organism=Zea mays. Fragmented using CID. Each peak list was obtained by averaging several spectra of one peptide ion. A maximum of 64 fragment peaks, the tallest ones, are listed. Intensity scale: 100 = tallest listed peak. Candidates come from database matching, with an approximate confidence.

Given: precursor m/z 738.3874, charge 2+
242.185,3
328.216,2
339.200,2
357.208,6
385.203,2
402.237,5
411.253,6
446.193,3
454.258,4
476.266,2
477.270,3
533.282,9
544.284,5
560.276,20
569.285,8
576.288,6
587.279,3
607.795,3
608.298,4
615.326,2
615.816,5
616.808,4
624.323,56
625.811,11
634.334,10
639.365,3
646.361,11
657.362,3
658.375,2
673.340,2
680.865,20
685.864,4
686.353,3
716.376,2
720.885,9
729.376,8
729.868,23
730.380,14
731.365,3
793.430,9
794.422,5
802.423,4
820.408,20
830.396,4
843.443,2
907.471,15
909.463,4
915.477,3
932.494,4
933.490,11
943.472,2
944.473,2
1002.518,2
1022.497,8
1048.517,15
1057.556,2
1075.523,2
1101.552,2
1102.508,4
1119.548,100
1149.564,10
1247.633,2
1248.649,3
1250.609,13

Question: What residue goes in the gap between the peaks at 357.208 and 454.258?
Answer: The gap is 97.050, which matches proline (P), residue mass 97.053.

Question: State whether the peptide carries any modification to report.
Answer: The answer is no.

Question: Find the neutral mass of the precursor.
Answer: The value is 1474.760 Da, the product of (m/z − 1.00728) and 2.

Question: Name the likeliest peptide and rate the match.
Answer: DIKPDNFLMGLGR
Estimated confidence: almost certain, 99%

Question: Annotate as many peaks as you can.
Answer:
mz,ion
242.19,internal-IK
339.20,b3-H2O+
357.21,b3+
402.24,y4+
454.26,b4+
533.28,y5+
560.28,y10++
569.29,b5+
587.28,internal-PDNFL
615.33,y11-H2O++
615.82,y11-NH3++
624.32,y11++
646.36,y6+
680.87,y12++
729.38,prec-H2O++
729.87,prec-NH3++
730.38,prec-NH3++ isotope
793.43,y7+
794.42,y7+ isotope
830.40,b7+
907.47,y8+
915.48,a8+
943.47,b8+
944.47,b8+ isotope
1022.50,y9+
1101.55,y10-H2O+
1102.51,y10-NH3+
1119.55,y10+
1247.63,y11+

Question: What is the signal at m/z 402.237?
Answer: You are looking at y4+ at m/z 402.237, which corresponds to the last 4 residues (GLGR), charge 1+.

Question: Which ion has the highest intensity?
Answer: The ion y10+ accounts for m/z 1119.548: the last 10 residues (PDNFLMGLGR), charge 1+.

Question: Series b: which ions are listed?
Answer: b3, b4, b5, b7 and b8.